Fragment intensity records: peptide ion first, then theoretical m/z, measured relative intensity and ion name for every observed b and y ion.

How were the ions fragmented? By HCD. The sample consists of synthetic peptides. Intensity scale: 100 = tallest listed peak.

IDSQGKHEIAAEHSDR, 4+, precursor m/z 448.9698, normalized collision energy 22
229.118;10 = b2
377.178;3 = y3
448.217;3 = b8^2
449.723;23 = y8^2
450.557;5 = y12^3
514.237;5 = y4
522.254;59 = y14^3
560.596;100 = y15^3
675.331;3 = y12^2

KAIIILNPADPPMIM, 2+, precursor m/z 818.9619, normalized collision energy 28
150.058;5 = y1
263.142;17 = y2
313.223;4 = b3
426.307;8 = b4
491.236;11 = y4
525.321;4 = b10^2
539.392;16 = b5
573.848;28 = b11^2
588.288;100 = y5
622.374;14 = b12^2
652.476;18 = b6
687.894;12 = b13^2
703.315;5 = y6
744.436;3 = b14^2
766.519;25 = b7
871.405;16 = y8
934.608;11 = b9
985.448;5 = y9
1049.635;83 = b10
1146.688;7 = b11
1374.781;18 = b13

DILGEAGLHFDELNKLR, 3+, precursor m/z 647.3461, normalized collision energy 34
175.119;14 = y1
229.118;36 = b2
342.202;2 = b3
416.298;1 = y3
517.785;1 = y8^2
530.341;4 = y4
586.315;35 = y9^2
642.857;5 = y10^2
643.425;5 = y5
671.367;14 = y11^2
706.886;35 = y12^2
771.407;15 = y13^2
772.468;12 = y6
799.918;100 = y14^2
856.460;85 = y15^2
887.495;16 = y7
1034.563;33 = y8
1171.622;25 = y9
1341.727;1 = y11

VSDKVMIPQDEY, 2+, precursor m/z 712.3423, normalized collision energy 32
182.081;22 = y1
187.108;6 = b2
302.135;3 = b3
311.124;2 = y2
426.151;2 = y3
430.230;23 = b4
529.298;38 = b5
554.209;6 = y4
557.284;2 = b10^2
651.262;100 = y5
660.339;59 = b6
764.346;6 = y6
773.423;86 = b7
870.475;2 = b8
998.534;5 = b9
1113.561;4 = b10
1242.604;2 = b11
1324.609;1 = y11

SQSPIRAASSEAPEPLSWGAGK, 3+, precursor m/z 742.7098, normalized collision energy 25
147.113;5 = y1
216.098;25 = b2
303.130;9 = b3
332.193;6 = y4
406.225;2 = b8^2
408.224;22 = y8^2
449.741;3 = b9^2
493.257;3 = b10^2
518.272;5 = y5
521.272;94 = y10^2
556.790;20 = y11^2
557.778;25 = b11^2
593.297;31 = b12^2
605.304;8 = y6
641.823;5 = b13^2
706.344;9 = b14^2
708.344;2 = y14^2
718.388;2 = y7
740.405;3 = b7
811.442;11 = b8
815.441;68 = y8
854.929;3 = b17^2
898.474;8 = b9
944.484;9 = y9
962.500;12 = y19^2
985.506;5 = b10
1006.016;25 = y20^2
1041.536;100 = y10
1112.573;9 = y11
1114.549;23 = b11
1185.586;63 = b12
1241.616;3 = y12
1411.681;6 = b14

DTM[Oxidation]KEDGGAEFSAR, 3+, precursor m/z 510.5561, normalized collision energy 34
175.119;25 = y1
217.082;6 = b2
240.632;4 = y4^2
246.156;14 = y2
333.188;55 = y3
364.117;2 = b3
425.666;2 = b8^2
480.257;100 = y4
583.775;4 = y11^2
609.299;57 = y5
621.255;4 = b5
657.293;4 = y12^2
680.336;11 = y6
736.282;3 = b6
794.379;8 = y8
850.325;8 = b8
909.406;7 = y9
921.362;5 = b9
1038.449;6 = y10
1050.404;1 = b10